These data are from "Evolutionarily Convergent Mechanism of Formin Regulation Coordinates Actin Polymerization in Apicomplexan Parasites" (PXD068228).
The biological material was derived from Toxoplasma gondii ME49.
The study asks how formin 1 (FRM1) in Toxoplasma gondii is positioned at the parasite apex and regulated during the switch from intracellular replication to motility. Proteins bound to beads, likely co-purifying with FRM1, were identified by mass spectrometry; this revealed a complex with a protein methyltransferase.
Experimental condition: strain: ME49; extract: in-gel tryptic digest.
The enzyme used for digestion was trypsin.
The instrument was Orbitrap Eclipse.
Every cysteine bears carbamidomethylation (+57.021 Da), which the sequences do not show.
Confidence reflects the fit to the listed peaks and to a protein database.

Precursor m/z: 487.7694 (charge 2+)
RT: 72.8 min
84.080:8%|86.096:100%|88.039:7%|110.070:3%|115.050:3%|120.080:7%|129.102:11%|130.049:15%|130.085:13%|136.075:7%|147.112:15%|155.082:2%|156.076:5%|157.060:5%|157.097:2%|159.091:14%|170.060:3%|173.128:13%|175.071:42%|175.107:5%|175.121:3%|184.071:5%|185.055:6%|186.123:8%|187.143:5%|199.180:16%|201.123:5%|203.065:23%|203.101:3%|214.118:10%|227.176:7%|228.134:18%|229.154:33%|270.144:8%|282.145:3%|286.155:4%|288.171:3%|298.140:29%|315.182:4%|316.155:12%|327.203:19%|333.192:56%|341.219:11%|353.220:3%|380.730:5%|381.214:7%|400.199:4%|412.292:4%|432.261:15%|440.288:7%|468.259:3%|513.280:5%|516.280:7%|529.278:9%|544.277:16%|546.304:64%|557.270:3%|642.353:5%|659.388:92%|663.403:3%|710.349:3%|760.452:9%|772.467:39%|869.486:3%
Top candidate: DSLINVWK (confident)
Molecular formula: C45H71N11O13
Precursor mass error: +1.0 ppm
Share of listed intensity explained: 79%
Organism: Toxoplasma gondii
Precursor neutral mass: 973.524 Da
Matched peaks: 84.080 [imm(K-NH3)] | 86.096 [imm(L/I)] | 88.039 [a1] | 129.102 [y1-H2O] | 130.085 [y1-NH3] | 147.112 [y1] | 159.091 [imm(W)] | 173.128 [internal SL-CO] | 175.071 [a2] | 185.055 [b2-H2O] | 186.123 [internal NV-CO] | 199.180 [internal LI-CO] | 201.123 [internal SL] | 203.065 [b2] | 214.118 [internal NV] | 227.176 [internal LI] | 228.134 [internal IN] | 286.155 [internal VW] | 298.140 [b3-H2O] | 315.182 [y2-H2O] | 316.155 [b3] | 327.203 [internal INV] | 333.192 [y2] | 341.219 [internal LIN] | 400.199 [internal NVW] | 432.261 [y3] | 440.288 [internal LINV] | 513.280 [internal INVW] | 529.278 [y4-NH3] | 546.304 [y4] | 642.353 [b6] | 659.388 [y5] | 772.467 [y6]